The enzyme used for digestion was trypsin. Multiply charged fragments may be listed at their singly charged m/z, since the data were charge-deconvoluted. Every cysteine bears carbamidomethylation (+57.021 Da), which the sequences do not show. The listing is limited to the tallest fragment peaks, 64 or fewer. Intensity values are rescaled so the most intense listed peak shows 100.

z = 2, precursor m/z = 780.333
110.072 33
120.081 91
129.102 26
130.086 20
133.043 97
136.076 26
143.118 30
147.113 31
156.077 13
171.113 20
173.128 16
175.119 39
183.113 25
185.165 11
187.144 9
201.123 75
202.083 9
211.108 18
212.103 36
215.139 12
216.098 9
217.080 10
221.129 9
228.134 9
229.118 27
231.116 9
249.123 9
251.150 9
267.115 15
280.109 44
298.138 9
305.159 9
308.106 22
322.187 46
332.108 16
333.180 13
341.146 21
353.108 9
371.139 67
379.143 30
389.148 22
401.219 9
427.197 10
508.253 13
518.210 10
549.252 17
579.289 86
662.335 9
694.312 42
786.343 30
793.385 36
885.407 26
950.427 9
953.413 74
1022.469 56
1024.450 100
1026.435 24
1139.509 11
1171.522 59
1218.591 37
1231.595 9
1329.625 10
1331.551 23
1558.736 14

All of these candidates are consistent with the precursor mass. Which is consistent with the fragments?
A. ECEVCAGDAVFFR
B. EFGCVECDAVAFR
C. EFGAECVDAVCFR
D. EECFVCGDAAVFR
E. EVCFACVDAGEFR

EVCFACVDAGEFR, choice E. Matches (b and y ions) = 2 for A, 2 for B, 3 for C, 2 for D and 12 for E.

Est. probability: 99%
Assigned peaks: {"175.119": "y1+ +R", "322.187": "y2+ +F", "508.253": "y4+ +GE", "579.289": "y5+ +A", "694.312": "y6+ +D", "793.385": "y7+ +V", "953.413": "y8+ +C", "1024.450": "y9+ +A", "1171.522": "y10+ +F", "1331.551": "y11+ +C", "229.118": "b2+ +EV", "389.148": "b3+ +C", "305.159": "y2-NH3+", "211.108": "b2-H2O+", "371.139": "b3-H2O+", "518.210": "b4-H2O+", "201.123": "a2+", "280.109": "internal CF-CO", "308.106": "internal CF", "379.143": "internal CFA", "120.081": "imm F", "133.043": "imm C(cam)"}